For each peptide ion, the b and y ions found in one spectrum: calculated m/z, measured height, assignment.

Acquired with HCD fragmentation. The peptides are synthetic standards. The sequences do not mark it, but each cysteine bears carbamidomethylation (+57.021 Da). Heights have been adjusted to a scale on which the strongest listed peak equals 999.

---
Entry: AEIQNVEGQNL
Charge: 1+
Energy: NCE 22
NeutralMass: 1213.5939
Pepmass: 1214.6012
data:
- [442.230, 49, "b4"]
- [556.273, 100, "b5"]
- [560.267, 205, "y5"]
- [655.341, 936, "b6"]
- [659.336, 201, "y6"]
- [773.379, 359, "y7"]
- [784.384, 733, "b7"]
- [841.405, 209, "b8"]
- [901.437, 215, "y8"]
- [969.464, 999, "b9"]
- [1014.521, 198, "y9"]
- [1083.506, 612, "b10"]

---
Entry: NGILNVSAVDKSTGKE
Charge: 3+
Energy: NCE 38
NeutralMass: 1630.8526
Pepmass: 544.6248
data:
- [148.060, 302, "y1"]
- [172.072, 999, "b2"]
- [276.155, 140, "y2"]
- [285.156, 676, "b3"]
- [325.179, 48, "y6++"]
- [333.177, 90, "y3"]
- [432.227, 86, "y8++"]
- [434.225, 101, "y4"]
- [467.746, 78, "y9++"]
- [511.262, 219, "y10++"]
- [521.257, 215, "y5"]
- [560.796, 81, "y11++"]
- [617.817, 95, "y12++"]
- [649.352, 263, "y6"]
- [650.349, 65, "b13++"]
- [674.359, 76, "y13++"]
- [764.378, 306, "y7"]
- [863.447, 245, "y8"]
- [934.484, 200, "y9"]
- [1021.516, 614, "y10"]
- [1120.584, 102, "y11"]
- [1234.627, 43, "y12"]

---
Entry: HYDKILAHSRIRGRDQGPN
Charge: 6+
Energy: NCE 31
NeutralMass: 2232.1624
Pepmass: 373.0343
data:
- [133.061, 73, "y1"]
- [272.629, 83, "b4++"]
- [301.130, 999, "b2"]
- [329.171, 378, "b5++"]
- [385.713, 51, "b6++"]
- [390.215, 286, "y10+++"]
- [416.156, 596, "b3"]
- [421.232, 77, "b7++"]
- [544.251, 607, "b4"]
- [657.336, 94, "b5"]

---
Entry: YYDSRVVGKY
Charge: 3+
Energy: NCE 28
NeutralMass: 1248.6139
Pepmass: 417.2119
data:
- [182.081, 208, "y1"]
- [310.176, 56, "y2"]
- [327.134, 34, "b2"]
- [367.198, 105, "y3"]
- [404.737, 400, "y7++"]
- [442.161, 19, "b3"]
- [462.251, 890, "y8++"]
- [466.266, 36, "y4"]
- [534.777, 54, "b9++"]
- [543.783, 999, "y9++"]
- [565.334, 9, "y5"]
- [685.294, 6, "b5"]
- [808.468, 40, "y7"]
- [883.431, 10, "b7"]
- [923.495, 78, "y8"]

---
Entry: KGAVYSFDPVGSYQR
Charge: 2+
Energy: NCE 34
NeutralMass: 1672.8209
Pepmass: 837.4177
data:
- [175.119, 67, "y1"]
- [186.124, 23, "b2"]
- [257.161, 83, "b3"]
- [303.178, 15, "y2"]
- [356.229, 156, "b4"]
- [403.711, 6, "y7++"]
- [466.241, 18, "y3"]
- [483.240, 3, "b9++"]
- [519.293, 70, "b5"]
- [553.273, 20, "y4"]
- [606.325, 23, "b6"]
- [610.294, 69, "y5"]
- [709.363, 17, "y6"]
- [753.393, 23, "b7"]
- [806.416, 999, "y7"]
- [868.420, 122, "b8"]
- [921.442, 87, "y8"]
- [1064.541, 9, "b10"]
- [1068.511, 80, "y9"]
- [1121.563, 4, "b11"]
- [1155.543, 196, "y10"]
- [1208.595, 5, "b12"]
- [1318.606, 233, "y11"]
- [1417.675, 48, "y12"]
- [1488.712, 23, "y13"]
- [1545.733, 64, "y14"]

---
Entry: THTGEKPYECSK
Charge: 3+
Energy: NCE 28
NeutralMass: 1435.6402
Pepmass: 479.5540
data:
- [147.113, 82, "y1"]
- [239.114, 640, "b2"]
- [392.171, 446, "y6++"]
- [394.175, 87, "y3"]
- [456.218, 73, "y7++"]
- [523.218, 116, "y4"]
- [526.226, 106, "b5"]
- [549.250, 220, "y9++"]
- [599.774, 999, "y10++"]
- [654.321, 83, "b6"]
- [686.281, 217, "y5"]
- [783.334, 429, "y6"]

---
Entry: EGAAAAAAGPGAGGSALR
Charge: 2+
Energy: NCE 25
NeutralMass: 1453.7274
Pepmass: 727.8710
data:
- [175.119, 58, "y1"]
- [258.108, 83, "b3"]
- [329.146, 86, "b4"]
- [400.183, 216, "b5"]
- [471.220, 254, "b6"]
- [542.257, 295, "b7"]
- [560.315, 119, "y6"]
- [599.320, 45, "y15++"]
- [613.294, 286, "b8"]
- [631.352, 46, "y7"]
- [670.315, 171, "b9"]
- [785.426, 499, "y9"]
- [842.448, 999, "y10"]
- [895.427, 48, "b12"]
- [913.485, 572, "y11"]
- [984.522, 463, "y12"]
- [1055.559, 353, "y13"]
- [1126.596, 130, "y14"]

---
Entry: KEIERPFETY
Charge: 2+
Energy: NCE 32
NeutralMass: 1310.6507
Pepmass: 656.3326
data:
- [182.081, 393, "y1"]
- [258.145, 89, "b2"]
- [283.129, 339, "y2"]
- [371.229, 74, "b3"]
- [412.171, 14, "y3"]
- [450.751, 28, "b7++"]
- [500.271, 32, "b4"]
- [515.272, 217, "b8++"]
- [565.796, 199, "b9++"]
- [812.394, 193, "y6"]
- [900.494, 77, "b7"]
- [941.436, 373, "y7"]
- [1029.536, 300, "b8"]
- [1054.520, 999, "y8"]
- [1130.584, 46, "b9"]
- [1183.563, 786, "y9"]

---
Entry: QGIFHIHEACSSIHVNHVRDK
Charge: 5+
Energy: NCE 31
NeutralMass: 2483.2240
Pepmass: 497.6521
data:
- [147.113, 177, "y1"]
- [186.087, 39, "b2"]
- [259.158, 37, "y4++"]
- [262.140, 155, "y2"]
- [299.171, 33, "b3"]
- [327.688, 97, "y5++"]
- [335.518, 300, "y8+++"]
- [384.709, 110, "y6++"]
- [418.241, 210, "y3"]
- [434.243, 303, "y7++"]
- [484.577, 150, "y12+++"]
- [502.773, 999, "y8++"]
- [508.256, 327, "y13+++"]
- [517.309, 313, "y4"]
- [559.315, 200, "y9++"]
- [583.299, 41, "b5"]
- [596.957, 264, "y15+++"]
- [597.280, 279, "b10++"]
- [602.831, 273, "y10++"]
- [634.651, 110, "y16+++"]
- [646.347, 492, "y11++"]
- [654.368, 177, "y5"]
- [680.338, 159, "y17+++"]
- [726.362, 382, "y12++"]
- [729.361, 112, "y18+++"]
- [761.881, 245, "y13++"]
- [768.411, 555, "y6"]
- [826.402, 191, "y14++"]
- [867.480, 305, "y7"]
- [894.932, 92, "y15++"]
- [1004.538, 84, "y8"]

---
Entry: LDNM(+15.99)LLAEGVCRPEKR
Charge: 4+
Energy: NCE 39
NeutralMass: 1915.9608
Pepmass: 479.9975
data:
- [175.119, 559, "y1"]
- [229.118, 102, "b2"]
- [265.158, 13, "y4++"]
- [303.214, 581, "y2"]
- [343.161, 363, "b3"]
- [343.209, 59, "y5++"]
- [423.224, 196, "y6++"]
- [432.257, 9, "y3"]
- [472.758, 71, "y7++"]
- [490.197, 518, "b4"]
- [501.269, 736, "y8++"]
- [529.309, 268, "y4"]
- [565.790, 467, "y9++"]
- [601.309, 999, "y10++"]
- [603.281, 202, "b5"]
- [657.851, 199, "y11++"]
- [714.393, 64, "y12++"]
- [716.365, 47, "b6"]
- [787.402, 22, "b7"]

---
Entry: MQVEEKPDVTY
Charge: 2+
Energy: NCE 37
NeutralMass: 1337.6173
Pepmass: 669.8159
data:
- [182.081, 329, "y1"]
- [260.106, 999, "b2"]
- [283.129, 274, "y2"]
- [359.175, 142, "b3"]
- [382.197, 15, "y3"]
- [479.221, 26, "b8++"]
- [488.217, 52, "b4"]
- [579.279, 11, "b10++"]
- [594.277, 292, "y5"]
- [617.260, 30, "b5"]
- [722.372, 107, "y6"]
- [745.355, 12, "b6"]
- [851.415, 56, "y7"]
- [957.435, 26, "b8"]
- [980.457, 52, "y8"]
- [1056.503, 13, "b9"]
- [1079.526, 80, "y9"]

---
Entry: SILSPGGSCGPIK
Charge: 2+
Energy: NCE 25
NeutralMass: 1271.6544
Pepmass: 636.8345
data:
- [147.113, 20, "y1"]
- [201.123, 604, "b2"]
- [314.207, 315, "b3"]
- [357.250, 7, "y3"]
- [388.192, 2, "y8++"]
- [401.239, 342, "b4"]
- [414.271, 15, "y4"]
- [436.718, 806, "y9++"]
- [480.234, 291, "y10++"]
- [498.292, 12, "b5"]
- [536.776, 118, "y11++"]
- [555.314, 4, "b6"]
- [574.302, 12, "y5"]
- [593.318, 5, "y12++"]
- [612.335, 2, "b7"]
- [661.334, 13, "y6"]
- [699.367, 3, "b8"]
- [718.355, 27, "y7"]
- [775.377, 71, "y8"]
- [859.398, 2, "b9"]
- [872.429, 999, "y9"]
- [916.419, 2, "b10"]
- [959.461, 383, "y10"]
- [1072.546, 175, "y11"]
- [1126.556, 7, "b12"]